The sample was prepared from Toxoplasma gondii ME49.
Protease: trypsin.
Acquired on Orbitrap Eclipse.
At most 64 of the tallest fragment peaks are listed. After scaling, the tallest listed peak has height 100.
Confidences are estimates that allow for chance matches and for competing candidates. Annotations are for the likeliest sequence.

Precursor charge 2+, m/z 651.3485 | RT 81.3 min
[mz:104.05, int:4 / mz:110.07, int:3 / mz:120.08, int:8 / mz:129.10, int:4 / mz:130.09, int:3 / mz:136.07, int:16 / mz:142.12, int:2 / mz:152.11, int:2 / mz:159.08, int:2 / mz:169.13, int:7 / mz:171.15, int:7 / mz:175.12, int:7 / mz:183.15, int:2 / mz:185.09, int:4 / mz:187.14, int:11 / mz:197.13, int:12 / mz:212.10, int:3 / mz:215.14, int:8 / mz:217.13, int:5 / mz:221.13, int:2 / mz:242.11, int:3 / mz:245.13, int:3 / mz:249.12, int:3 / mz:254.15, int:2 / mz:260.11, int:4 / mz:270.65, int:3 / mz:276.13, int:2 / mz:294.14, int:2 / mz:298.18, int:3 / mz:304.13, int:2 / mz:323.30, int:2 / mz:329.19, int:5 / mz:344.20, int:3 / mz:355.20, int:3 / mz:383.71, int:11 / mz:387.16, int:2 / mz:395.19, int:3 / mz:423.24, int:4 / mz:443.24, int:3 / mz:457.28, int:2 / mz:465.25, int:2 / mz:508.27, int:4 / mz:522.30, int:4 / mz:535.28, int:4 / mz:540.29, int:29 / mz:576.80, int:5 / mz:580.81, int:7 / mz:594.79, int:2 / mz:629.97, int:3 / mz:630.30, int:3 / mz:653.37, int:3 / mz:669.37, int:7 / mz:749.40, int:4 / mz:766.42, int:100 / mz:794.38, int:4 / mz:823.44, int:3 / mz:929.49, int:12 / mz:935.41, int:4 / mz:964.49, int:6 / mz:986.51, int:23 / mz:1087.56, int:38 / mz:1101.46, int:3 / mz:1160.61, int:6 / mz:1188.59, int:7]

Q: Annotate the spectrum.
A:
175.12	y1
423.24	y3
522.30	y4
669.37	y5
766.42	y6
383.71	y6++
929.49	y7
465.25	y7++
986.51	y8
1087.56	y9
1188.59	y10
215.14	b2
749.40	y6-NH3
535.28	y9-H2O++
197.13	b2-H2O
298.18	b3-H2O
355.20	b4-H2O
187.14	a2
159.08	internal TG
217.13	internal PF-CO
221.13	internal TF-CO
245.13	internal PF
249.12	internal TF
344.20	internal PFV
120.08	imm(F)
136.07	imm(Y)

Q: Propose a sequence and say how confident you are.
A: LTTGYPFVTFR
P(correct): 99%

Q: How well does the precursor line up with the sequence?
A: By calculation the m/z is 651.3481, which means an error of +0.7 ppm.

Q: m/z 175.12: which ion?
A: At m/z 175.12 the ion is y1, which denotes the last residue (R), charge 1+.